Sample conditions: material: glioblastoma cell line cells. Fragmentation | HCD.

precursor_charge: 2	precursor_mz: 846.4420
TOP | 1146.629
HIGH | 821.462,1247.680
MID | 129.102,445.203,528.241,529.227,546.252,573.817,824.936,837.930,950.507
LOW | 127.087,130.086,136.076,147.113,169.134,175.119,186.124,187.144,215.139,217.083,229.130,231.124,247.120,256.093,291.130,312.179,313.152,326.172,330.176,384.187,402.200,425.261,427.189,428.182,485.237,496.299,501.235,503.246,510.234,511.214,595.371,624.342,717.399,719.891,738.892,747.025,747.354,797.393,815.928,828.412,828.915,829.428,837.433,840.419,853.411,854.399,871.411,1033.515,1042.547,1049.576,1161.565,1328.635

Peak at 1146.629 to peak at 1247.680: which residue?
The difference is 101.051, which corresponds to threonine (T), residue mass 101.048.

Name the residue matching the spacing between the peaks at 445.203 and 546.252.
Difference 101.049, in line with threonine (T) (residue mass 101.048).

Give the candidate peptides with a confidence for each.
(carb)-DTGKTPVEPEVAIHR (95%)

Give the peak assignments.
1146.629 y10 | 821.462 y7 | 1247.680 y11 | 837.930 precursor-NH3²⁺ | 529.227 b5-NH3 | 950.507 y8 | 546.252 b5 | 445.203 b4 | 528.241 b5-H2O | 573.817 y10²⁺ | 837.433 precursor-H2O²⁺ | 175.119 y1 | 624.342 y11²⁺ | 496.299 y4 | 312.179 y2 | 186.124 internal GK | 428.182 b4-NH3 | 1049.576 y9 | 326.172 internal PVE | 853.411 b8-H2O | 595.371 y5 | 871.411 b8 | 425.261 y3

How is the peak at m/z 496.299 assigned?
m/z 496.299 = y4; the last 4 residues (AIHR), charge 1+.

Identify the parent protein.
Small ribosomal subunit protein uS10 (RPS20, P60866), residues 5 to 19.

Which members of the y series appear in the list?
y1, y2, y3, y4, y5, y7, y8, y9, y10 and y11.